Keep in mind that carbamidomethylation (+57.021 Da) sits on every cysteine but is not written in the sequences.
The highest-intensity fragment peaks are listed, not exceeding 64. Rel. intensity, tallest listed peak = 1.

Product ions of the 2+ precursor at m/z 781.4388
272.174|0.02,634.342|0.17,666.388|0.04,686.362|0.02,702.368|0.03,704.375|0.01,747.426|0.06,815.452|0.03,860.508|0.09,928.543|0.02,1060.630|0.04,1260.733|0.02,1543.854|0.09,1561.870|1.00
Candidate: ETASLK[Lactyl]LLPHQPR
Certainty: leaning, 75%
Observed mass: 1560.863 Da
Ion assignments:
272.174,y2
634.342,y5
666.388,y11^2
702.368,b6
747.426,y6
815.452,b7
860.508,y7
928.543,b8
1060.630,y8
1260.733,y10
1561.870,p

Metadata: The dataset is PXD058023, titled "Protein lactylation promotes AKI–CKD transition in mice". Sample species: Mus musculus. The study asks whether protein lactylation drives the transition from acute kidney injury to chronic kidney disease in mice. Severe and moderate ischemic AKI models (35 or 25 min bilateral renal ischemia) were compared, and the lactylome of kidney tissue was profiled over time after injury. Cleaved with trypsin. Recorded on timsTOF Pro. Where isotope peaks gave a fragment's charge, it was converted to its singly charged m/z.